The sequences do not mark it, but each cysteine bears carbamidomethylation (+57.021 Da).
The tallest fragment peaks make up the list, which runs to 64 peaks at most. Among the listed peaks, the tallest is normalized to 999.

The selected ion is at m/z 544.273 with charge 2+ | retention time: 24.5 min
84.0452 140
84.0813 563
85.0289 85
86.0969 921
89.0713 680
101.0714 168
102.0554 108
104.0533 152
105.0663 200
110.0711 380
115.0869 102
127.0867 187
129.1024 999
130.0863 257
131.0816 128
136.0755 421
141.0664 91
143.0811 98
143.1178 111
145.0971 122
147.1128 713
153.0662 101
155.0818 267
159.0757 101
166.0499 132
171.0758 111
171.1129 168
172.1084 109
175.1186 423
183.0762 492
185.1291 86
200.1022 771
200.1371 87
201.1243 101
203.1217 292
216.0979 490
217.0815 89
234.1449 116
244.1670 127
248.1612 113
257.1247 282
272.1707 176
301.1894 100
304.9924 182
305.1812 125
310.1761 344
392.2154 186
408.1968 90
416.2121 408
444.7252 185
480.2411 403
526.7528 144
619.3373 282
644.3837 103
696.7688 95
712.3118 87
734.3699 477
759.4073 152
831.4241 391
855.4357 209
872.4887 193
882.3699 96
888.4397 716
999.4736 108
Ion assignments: y1 +K 147.1128 | y2 +S 234.1449 | y3 +A 305.1812 | y4 +S 392.2154 | y7 +GGL 619.3373 | y7(2+) 310.1761 | y8 +N[+0.9840] 734.3699 | y9 +P 831.4241 | y9(2+) 416.2121 | y10 +G 888.4397 | y10(2+) 444.7252 | b2 +AQ 200.1022 | b3 +G 257.1247 | y1-18 129.1024 | y1-17 130.0863 | y11-17 999.4736 | b2-17 183.0762 | a2 172.1084 | int. GP-28 127.0867 | int. SA-28 131.0816 | int. SA-18 141.0664 | int. GL-28 143.1178 | int. GP 155.0818 | int. SA 159.0757 | int. GL 171.1129 | int. LS 201.1243 | immonium Q-17 84.0452 | immonium K-17 84.0813 | immonium L/I 86.0969 | immonium Q 101.0714
Best match: AQGPN[+0.9840]GGLSASK (99%)
Molecular formula: C44H74N14O18
Theoretical neutral mass: 1086.5306 Da
Bonds covered: 8 of 11
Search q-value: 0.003
Measured neutral mass: 1086.531 Da
Order not shown by the fragments: A1-Q2, G6-L8

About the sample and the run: Protease used: trypsin. Instrument used: Q Exactive HF-X. Fragmentation used: HCD.